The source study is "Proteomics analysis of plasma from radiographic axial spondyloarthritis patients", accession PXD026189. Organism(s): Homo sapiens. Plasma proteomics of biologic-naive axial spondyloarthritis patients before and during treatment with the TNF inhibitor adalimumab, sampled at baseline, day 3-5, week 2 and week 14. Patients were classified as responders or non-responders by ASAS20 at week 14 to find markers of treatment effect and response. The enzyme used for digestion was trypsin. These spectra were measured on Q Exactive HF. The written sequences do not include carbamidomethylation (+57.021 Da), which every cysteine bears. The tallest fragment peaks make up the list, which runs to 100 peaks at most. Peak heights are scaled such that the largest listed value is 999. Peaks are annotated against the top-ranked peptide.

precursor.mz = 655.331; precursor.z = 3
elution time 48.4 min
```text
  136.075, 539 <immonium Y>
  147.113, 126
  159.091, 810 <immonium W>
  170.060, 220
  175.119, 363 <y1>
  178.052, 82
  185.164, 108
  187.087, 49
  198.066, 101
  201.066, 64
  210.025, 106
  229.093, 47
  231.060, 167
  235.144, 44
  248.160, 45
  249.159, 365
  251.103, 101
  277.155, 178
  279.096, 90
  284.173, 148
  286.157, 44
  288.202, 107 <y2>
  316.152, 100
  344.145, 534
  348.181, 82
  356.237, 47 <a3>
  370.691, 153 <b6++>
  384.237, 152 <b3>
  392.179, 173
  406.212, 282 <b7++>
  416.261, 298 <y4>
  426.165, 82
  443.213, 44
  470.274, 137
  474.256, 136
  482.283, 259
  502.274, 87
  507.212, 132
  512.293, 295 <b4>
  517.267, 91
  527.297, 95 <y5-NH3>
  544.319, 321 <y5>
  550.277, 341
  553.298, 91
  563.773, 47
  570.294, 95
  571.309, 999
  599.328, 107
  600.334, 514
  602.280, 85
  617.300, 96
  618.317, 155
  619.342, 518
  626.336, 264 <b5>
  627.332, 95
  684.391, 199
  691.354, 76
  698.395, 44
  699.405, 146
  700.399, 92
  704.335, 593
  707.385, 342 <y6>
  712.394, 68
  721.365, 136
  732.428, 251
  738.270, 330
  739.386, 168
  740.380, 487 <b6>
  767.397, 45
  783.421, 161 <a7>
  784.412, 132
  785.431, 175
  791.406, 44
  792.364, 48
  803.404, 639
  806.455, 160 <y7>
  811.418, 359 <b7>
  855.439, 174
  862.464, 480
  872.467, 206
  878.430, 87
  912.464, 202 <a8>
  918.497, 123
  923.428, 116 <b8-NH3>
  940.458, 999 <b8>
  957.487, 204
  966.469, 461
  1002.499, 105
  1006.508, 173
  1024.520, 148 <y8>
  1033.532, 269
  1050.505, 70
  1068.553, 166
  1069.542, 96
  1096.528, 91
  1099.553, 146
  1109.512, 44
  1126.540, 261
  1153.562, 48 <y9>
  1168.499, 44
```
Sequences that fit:
1) RNLQNNAEW(+31.99)VYQGAIR (65%)
Precursor neutral mass: 1962.971 Da